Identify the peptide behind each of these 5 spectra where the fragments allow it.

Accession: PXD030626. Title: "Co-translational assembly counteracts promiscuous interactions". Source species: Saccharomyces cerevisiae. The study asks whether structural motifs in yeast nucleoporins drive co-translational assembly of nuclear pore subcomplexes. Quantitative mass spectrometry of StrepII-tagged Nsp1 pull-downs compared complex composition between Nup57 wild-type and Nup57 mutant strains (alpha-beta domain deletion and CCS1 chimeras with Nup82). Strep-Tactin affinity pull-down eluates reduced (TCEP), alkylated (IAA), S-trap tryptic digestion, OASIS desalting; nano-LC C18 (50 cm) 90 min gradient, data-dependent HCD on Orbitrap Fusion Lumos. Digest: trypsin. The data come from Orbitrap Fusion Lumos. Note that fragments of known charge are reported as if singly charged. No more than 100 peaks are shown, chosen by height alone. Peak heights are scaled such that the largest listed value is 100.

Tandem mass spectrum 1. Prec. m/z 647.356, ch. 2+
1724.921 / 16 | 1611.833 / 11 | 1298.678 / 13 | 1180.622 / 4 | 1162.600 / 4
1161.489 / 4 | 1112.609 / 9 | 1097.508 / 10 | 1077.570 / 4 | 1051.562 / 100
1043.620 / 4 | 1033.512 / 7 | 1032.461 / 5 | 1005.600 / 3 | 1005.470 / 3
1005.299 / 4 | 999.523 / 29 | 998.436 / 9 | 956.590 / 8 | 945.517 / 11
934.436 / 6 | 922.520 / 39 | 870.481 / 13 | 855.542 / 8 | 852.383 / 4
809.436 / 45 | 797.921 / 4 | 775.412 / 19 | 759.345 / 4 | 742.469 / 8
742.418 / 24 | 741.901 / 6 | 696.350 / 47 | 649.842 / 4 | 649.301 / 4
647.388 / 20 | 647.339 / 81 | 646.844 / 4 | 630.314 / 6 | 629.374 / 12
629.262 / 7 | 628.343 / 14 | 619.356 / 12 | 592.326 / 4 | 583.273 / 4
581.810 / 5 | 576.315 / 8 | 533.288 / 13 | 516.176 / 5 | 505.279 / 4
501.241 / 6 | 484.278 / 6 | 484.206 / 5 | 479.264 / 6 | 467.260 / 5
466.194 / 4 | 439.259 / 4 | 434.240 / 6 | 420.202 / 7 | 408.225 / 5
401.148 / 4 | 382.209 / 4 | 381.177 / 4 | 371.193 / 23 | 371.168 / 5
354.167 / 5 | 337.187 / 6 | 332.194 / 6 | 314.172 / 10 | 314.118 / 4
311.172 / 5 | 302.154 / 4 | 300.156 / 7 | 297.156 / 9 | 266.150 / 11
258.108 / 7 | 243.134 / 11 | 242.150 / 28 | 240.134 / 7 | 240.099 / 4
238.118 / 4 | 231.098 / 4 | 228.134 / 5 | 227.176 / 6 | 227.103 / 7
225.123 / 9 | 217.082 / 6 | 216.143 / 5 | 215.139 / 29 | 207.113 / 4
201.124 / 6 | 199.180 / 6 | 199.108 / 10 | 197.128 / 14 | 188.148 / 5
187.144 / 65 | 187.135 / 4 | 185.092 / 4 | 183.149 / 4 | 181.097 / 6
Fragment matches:
420.202	y3 +NMR
533.288	y4 +I
696.350	y5 +Y
809.436	y6 +L
922.520	y7 +L
1051.562	y8 +E
242.150	b2 +LQ
371.193	b3 +E
484.278	b4 +L
1162.600	y9-NH3
225.123	b2-NH3
354.167	b3-NH3
742.418	b6-H2O
Peptide: LQELLYINMR at M+1
Confidence: firm, 99%
Formula: C58H97N15O16S
Theoretical neutral mass: 1291.6958 Da
Matched intensity: 32%
From protein: Intermembrane lipid transfer protein VPS13 (VPS13, Q07878)
Species: Saccharomyces cerevisiae

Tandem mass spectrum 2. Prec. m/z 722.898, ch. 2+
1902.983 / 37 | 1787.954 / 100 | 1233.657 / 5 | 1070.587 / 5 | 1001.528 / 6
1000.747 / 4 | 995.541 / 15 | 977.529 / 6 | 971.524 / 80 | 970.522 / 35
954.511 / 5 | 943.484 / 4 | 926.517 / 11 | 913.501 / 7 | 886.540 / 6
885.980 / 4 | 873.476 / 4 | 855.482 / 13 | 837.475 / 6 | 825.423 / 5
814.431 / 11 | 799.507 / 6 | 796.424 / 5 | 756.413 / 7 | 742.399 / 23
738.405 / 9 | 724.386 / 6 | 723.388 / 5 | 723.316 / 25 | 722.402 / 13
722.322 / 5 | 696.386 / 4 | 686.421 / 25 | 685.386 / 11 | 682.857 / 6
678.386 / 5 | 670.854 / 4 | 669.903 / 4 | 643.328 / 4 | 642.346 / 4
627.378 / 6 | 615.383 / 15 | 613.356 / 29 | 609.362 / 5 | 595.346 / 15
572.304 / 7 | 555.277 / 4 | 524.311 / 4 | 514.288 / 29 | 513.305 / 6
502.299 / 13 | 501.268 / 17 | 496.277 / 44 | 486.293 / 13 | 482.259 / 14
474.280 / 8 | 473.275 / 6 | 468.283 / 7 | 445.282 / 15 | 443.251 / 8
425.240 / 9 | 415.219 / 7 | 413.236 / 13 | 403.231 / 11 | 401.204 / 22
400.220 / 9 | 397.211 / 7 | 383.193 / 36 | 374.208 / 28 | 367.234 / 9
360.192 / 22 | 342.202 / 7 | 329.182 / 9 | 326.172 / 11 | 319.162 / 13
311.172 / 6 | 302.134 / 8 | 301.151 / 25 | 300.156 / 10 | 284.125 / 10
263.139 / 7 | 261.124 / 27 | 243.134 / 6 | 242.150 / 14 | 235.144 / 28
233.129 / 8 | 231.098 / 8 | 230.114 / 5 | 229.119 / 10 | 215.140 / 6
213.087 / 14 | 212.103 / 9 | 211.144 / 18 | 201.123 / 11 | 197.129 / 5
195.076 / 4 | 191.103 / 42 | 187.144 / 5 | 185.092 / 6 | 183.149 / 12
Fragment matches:
191.103	y2 +TA
319.162	y3 +Q
300.156	b3 +AVE
401.204	b4 +T
514.288	b5 +L
613.356	b6 +V
742.399	b7 +E
855.482	b8 +L
926.517	b9 +A
301.151	y3-H2O
302.134	y3-NH3
415.219	y4-NH3
501.268	y5-H2O
572.304	y6-H2O
685.386	y7-H2O
814.431	y8-H2O
913.501	y9-H2O
383.193	b4-H2O
496.277	b5-H2O
595.346	b6-H2O
837.475	b8-H2O
995.541	b10-H2O
486.293	a5
311.172	int SLQ-H2O
329.182	int SLQ
342.202	int LVE
400.220	int ASLQ
443.251	int VETL
Peptide: AVETLVELASLQTA
Confidence: firm, 99%
Formula: C63H109N15O23
Theoretical neutral mass: 1443.7821 Da
Matched intensity: 34%
From protein: V-type proton ATPase subunit D (VMA8, P32610)
Species: Saccharomyces cerevisiae

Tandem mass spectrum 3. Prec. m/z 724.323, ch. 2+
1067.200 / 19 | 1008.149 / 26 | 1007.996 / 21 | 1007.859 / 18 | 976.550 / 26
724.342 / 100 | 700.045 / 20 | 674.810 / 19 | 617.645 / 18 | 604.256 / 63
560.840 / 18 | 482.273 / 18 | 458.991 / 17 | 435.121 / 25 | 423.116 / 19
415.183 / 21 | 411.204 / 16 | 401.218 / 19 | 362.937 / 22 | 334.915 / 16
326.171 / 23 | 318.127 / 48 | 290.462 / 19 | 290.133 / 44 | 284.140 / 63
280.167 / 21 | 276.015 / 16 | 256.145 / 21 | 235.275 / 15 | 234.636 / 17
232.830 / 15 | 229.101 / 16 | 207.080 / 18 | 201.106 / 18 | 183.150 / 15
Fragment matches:
207.080	y2 +GM
604.256	y5 +PWN
318.127	b2 +MW
415.183	b3 +P
290.133	a2
Peptide: MWPMPSLPWNGM at M+1
Confidence: fair, 65%

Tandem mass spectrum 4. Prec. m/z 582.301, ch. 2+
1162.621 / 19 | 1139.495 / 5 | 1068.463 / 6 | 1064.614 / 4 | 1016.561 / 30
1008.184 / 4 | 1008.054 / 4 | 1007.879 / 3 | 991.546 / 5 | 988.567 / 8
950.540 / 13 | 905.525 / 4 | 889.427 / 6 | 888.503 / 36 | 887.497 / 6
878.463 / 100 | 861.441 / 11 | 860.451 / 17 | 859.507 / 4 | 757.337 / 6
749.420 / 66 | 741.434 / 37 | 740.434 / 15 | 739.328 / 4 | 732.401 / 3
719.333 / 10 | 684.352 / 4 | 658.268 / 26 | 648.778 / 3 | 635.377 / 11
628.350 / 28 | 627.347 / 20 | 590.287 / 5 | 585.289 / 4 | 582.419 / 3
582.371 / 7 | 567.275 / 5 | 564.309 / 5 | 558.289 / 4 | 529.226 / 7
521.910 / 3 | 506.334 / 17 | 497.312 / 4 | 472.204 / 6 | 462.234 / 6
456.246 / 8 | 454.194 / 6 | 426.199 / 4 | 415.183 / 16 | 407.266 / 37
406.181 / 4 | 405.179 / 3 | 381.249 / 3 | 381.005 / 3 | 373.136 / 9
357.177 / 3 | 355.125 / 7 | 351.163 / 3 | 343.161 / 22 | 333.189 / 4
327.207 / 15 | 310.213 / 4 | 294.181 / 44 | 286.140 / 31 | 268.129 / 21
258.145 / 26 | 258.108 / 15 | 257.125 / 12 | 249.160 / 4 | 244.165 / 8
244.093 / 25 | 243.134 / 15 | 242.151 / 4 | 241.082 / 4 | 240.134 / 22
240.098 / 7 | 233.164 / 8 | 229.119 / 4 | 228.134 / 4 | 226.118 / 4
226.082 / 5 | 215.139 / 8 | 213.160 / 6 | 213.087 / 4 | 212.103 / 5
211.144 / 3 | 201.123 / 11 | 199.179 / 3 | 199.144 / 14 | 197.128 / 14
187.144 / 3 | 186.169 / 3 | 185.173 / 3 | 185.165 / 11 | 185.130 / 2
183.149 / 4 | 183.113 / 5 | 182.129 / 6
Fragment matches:
294.181	y2 +FK
407.266	y3 +L
506.334	y4 +V
635.377	y5 +E
749.420	y6 +N
878.463	y7 +E
991.546	y8 +L
286.140	b3 +(+27.99)-GSL
415.183	b4 +E
529.226	b5 +N
658.268	b6 +E
757.337	b7 +V
860.451	y7-H2O
861.441	y7-NH3
268.129	b3-H2O
739.328	b7-H2O
258.145	a3
183.113	int SL-H2O
185.165	int VL-CO
201.123	int SL
213.160	int VL
215.139	int LE-CO
226.082	int EN-H2O
229.119	int EV
243.134	int LE
244.093	int EN
343.161	int NEV
355.125	int ENE-H2O
357.177	int LEN
373.136	int ENE
456.246	int NEVL
472.204	int ENEV
186.169	int VL-CO+i
Peptide: (+27.99)-GSLENEVLFK
Confidence: good, 85%
Formula: C52H82N12O18
Theoretical neutral mass: 1162.5870 Da
Matched intensity: 53%
From protein: DNA-directed RNA polymerase I subunit RPA190 (RPA190, P10964)
Species: Saccharomyces cerevisiae

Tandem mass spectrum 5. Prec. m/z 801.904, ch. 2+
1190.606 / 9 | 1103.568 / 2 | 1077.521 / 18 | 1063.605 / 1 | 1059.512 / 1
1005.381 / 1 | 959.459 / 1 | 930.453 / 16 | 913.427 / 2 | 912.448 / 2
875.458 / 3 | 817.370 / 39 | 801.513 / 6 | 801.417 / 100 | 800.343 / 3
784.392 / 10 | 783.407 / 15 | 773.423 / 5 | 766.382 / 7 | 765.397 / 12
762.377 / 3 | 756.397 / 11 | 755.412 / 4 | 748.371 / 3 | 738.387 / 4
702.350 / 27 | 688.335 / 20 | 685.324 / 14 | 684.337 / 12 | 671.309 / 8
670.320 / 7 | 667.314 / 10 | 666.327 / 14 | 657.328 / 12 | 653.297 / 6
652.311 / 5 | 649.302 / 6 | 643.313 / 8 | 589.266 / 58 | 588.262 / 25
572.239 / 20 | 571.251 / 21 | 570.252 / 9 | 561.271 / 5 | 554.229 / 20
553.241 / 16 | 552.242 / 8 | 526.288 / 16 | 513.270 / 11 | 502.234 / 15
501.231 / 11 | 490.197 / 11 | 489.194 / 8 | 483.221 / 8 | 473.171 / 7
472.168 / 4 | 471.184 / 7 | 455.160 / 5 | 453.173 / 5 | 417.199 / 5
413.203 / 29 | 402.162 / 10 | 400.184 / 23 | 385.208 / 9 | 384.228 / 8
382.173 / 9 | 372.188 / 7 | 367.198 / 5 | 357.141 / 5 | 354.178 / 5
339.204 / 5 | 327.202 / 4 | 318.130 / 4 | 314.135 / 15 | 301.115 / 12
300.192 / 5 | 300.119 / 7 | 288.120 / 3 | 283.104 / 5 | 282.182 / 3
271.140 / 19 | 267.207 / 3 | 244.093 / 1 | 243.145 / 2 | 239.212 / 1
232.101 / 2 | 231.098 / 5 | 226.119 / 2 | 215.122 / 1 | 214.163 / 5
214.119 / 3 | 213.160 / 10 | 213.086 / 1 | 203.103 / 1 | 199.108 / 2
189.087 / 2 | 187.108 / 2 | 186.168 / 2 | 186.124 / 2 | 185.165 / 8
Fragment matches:
817.370	y7
930.453	y8 +L
1077.521	y9 +F
1190.606	y10 +L
199.108	b2 +(+27.99)-LG
314.135	b3 +D
413.203	b4 +V
526.288	b5 +L
243.145	y2-H2O
372.188	y3-H2O
501.231	y4-H2O
400.184	y7-H2O²⁺
912.448	y8-H2O
913.427	y8-NH3
1059.512	y9-H2O
385.208	a4
Peptide: (+27.99)-LGDVLFLPSNEENK
Confidence: tentative, 40%